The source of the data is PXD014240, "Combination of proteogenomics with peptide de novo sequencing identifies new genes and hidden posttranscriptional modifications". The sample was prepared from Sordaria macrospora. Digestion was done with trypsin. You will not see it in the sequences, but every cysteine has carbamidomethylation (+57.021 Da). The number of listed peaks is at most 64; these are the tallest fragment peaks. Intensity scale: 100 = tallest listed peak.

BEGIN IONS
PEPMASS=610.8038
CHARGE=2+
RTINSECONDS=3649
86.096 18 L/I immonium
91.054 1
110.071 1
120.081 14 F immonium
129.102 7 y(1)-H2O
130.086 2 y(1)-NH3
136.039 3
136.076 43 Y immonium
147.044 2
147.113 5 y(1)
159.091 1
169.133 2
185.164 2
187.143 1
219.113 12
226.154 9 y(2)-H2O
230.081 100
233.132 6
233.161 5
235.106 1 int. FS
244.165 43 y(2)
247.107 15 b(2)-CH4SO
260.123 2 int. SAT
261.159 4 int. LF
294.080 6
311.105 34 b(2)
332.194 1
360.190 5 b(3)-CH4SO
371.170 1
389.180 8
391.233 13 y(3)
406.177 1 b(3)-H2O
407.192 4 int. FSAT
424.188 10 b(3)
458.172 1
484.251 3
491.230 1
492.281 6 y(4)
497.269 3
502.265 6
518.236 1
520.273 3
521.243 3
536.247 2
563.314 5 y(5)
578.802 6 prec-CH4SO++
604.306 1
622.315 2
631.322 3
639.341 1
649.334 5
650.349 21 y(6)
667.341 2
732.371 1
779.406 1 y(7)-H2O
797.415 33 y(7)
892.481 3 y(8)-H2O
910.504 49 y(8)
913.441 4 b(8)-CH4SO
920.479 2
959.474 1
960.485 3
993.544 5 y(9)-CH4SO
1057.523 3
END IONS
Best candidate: YM(ox)LFSATFPK (firm)
Calculated mass: 1219.5947 Da; Precursor mass error: -1.4 ppm; Matched intensity: 65%; Protein: RNA helicase (SMACR_05246, A0A8S8ZUH8); Observed mass: 1219.593 Da; Residues whose order the peaks leave open: Y1-M2